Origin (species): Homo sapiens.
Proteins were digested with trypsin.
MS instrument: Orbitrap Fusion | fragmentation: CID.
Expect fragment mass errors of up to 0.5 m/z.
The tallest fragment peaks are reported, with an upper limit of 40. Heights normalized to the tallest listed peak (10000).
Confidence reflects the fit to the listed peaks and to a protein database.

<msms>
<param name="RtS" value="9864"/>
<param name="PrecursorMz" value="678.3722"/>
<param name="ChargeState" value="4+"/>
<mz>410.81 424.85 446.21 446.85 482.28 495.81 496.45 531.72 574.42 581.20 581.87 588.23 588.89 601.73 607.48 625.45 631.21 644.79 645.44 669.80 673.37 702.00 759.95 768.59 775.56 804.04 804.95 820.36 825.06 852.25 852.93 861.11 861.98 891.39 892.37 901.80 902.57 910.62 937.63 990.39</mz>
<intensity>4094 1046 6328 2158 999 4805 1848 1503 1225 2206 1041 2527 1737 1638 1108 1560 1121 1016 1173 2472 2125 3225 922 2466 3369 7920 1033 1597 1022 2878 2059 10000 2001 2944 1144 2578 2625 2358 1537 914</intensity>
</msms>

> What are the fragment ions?
424.85  y6++
482.28  y7++ +D
702.00  y11++
775.56  y12++ +F
804.04  y13++ +G
861.11  y14++ +N
574.42  y14+++
910.62  y15++ +V
607.48  y15+++
631.21  y16+++ +A
673.37  b5+
820.36  b6+ +F
410.81  b6++
891.39  b7+ +A
446.21  b7++
990.39  b8+ +V
495.81  b8++
768.59  b13++
825.06  b14++ +L
892.37  b7+ isotope

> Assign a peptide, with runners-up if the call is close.
  [TMT6plex]-GDSALFAVNGFNILVDGGSDRK[TMT6plex] 99%